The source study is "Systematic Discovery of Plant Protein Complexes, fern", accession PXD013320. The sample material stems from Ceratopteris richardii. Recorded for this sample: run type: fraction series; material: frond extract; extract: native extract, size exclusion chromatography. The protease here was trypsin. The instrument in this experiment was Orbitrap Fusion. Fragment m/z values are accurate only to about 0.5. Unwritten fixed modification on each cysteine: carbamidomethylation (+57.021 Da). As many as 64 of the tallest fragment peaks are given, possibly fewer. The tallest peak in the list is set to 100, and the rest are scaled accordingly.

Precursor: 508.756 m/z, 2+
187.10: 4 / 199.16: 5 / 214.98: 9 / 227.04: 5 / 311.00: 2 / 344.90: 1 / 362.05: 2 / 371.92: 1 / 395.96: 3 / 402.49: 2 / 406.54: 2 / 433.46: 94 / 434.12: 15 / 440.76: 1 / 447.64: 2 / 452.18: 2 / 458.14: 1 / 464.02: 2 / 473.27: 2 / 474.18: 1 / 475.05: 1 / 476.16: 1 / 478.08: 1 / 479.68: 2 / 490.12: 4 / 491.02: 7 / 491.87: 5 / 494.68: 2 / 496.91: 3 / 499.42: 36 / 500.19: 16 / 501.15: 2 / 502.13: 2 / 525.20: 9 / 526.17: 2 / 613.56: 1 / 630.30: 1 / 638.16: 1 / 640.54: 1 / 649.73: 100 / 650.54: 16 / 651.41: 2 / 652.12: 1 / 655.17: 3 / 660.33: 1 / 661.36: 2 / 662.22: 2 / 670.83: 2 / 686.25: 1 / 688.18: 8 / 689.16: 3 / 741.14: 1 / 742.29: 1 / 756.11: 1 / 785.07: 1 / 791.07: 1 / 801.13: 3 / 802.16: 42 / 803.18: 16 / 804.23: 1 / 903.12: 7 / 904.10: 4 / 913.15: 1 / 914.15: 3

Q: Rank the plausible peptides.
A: ITNYYTNK (prob. 0.99)

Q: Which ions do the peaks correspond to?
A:
187.10,a(2)
214.98,b(2)
362.05,y(3)
452.18,y(7)²⁺
499.42,parent-H2O²⁺
525.20,y(4)
526.17,y(4) isotope
655.17,b(5)
688.18,y(5)
689.16,y(5) isotope
802.16,y(6)
803.18,y(6) isotope
903.12,y(7)
904.10,y(7) isotope

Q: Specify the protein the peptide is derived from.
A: ATP synthase subunit alpha (KP509_17G026500, A0A8T2STN4), residues 14 to 21.

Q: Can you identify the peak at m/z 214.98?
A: The ion observed at m/z 214.98 is b(2). It represents the first 2 residues (IT), charge 1+.

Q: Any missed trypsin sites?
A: The peptide contains none.

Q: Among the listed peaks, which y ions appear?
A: y3, y4, y5, y6 and y7.